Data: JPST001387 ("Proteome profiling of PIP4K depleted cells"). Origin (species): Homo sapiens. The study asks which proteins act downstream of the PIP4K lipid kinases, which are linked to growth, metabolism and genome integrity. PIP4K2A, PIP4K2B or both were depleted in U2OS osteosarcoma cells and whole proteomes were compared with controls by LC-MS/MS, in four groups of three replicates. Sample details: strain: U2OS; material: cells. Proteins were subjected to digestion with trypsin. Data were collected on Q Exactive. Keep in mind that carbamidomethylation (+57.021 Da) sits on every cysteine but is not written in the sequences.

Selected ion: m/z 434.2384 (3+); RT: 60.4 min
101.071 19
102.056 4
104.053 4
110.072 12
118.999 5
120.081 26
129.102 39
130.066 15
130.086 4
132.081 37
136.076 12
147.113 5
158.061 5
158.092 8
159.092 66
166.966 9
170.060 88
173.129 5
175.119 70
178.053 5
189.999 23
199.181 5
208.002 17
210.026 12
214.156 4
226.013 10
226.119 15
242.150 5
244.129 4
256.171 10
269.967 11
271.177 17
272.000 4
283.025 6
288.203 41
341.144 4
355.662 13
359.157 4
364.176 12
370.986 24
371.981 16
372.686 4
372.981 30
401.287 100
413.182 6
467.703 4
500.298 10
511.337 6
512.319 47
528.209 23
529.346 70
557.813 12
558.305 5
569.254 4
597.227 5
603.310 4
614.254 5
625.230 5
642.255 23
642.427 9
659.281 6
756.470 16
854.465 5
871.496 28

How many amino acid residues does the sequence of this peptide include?
10 amino acid residues.

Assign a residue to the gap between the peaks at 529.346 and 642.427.
The two peaks differ by 113.081; this matches leucine or isoleucine (L/I), residue mass 113.084.

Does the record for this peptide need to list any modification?
No, none to report.

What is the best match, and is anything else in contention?
WDKDNLQILR
Estimated probability: 99%

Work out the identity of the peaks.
{"y3": 401.287, "y4": 529.346, "y1": 175.119, "W immonium": 159.092, "y4-NH3": 512.319, "y2": 288.203, "y7": 871.496, "b4-NH3": 528.209, "b5-NH3": 642.255, "Q immonium": 101.071, "y2-NH3": 271.177, "y6": 756.470, "y9 2+": 557.813, "y8 2+": 500.298, "y5": 642.427, "y1-NH3": 158.092, "b3-NH3": 413.182, "y4-H2O": 511.337, "b5": 659.281, "y7-NH3": 854.465, "int LQ": 242.150, "int LQ-CO": 214.156, "int DK": 244.129, "int DKD": 359.157}

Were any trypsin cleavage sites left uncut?
The enzyme failed to cut after K3, giving a count of 1.